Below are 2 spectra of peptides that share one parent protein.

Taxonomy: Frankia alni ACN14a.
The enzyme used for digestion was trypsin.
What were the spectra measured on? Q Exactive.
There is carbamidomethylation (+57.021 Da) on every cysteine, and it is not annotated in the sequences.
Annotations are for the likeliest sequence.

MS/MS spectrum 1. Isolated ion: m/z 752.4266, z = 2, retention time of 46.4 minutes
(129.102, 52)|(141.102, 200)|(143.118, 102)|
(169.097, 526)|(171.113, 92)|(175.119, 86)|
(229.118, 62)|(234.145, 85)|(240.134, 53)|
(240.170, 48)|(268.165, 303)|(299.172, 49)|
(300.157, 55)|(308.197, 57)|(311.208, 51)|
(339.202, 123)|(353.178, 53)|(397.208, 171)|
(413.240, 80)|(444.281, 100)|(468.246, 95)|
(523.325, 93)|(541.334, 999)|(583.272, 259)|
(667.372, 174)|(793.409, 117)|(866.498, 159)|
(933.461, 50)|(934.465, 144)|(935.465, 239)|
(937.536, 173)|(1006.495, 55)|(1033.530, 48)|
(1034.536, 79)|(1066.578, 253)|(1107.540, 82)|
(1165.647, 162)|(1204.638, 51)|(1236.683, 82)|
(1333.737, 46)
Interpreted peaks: y1-H2O 129.102 | internal-AP-CO 141.102 | a2 143.118 | internal-AP 169.097 | b2 171.113 | internal-VE 229.118 | y2 234.145 | internal-APA 240.134 | a3 240.170 | b3 268.165 | internal-AVE 300.157 | internal-PLP 308.197 | a4 311.208 | b4 339.202 | internal-PAVE 397.208 | y4 444.281 | internal-PAVEA 468.246 | y5-H2O 523.325 | y5 541.334 | internal-PAVEAD 583.272 | y13^2 667.372 | y8 866.498 | y9 937.536 | y10 1066.578 | y11 1165.647 | y12 1236.683 | y13 1333.737
Likeliest peptide: VAPAVEADPLPPLSK
Confidence: very high, 99%

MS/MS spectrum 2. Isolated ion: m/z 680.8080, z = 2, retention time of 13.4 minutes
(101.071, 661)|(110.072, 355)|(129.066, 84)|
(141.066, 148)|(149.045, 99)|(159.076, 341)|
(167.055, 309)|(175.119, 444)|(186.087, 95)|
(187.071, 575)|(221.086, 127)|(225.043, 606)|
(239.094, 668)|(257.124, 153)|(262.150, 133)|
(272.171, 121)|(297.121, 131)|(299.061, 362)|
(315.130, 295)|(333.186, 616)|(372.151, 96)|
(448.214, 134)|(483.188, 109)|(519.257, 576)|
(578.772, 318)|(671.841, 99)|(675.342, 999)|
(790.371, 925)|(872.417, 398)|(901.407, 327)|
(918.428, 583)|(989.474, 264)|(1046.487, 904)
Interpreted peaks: immonium Q 101.071 | internal-GA 129.066 | a2 159.076 | y1 175.119 | internal-QG 186.087 | b2 187.071 | internal-QGA 257.124 | y2 262.150 | b3-H2O 297.121 | b3 315.130 | y3 333.186 | b4 372.151 | y4 448.214 | y5 519.257 | y12-H2O^2 578.772 | y7 675.342 | y8 790.371 | y9-NH3 901.407 | y9 918.428 | y10 989.474 | y11 1046.487
Likeliest peptide: GEQGAQDGVADASR
Confidence: very high, 99%

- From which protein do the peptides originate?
  Outer membrane protein (FRAAL0749, Q0RSN8).

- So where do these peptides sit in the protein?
  VAPAVEADPLPPLSK (57-71), GEQGAQDGVADASR (165-178).

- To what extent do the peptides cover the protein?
  16% (29 of 186 residues).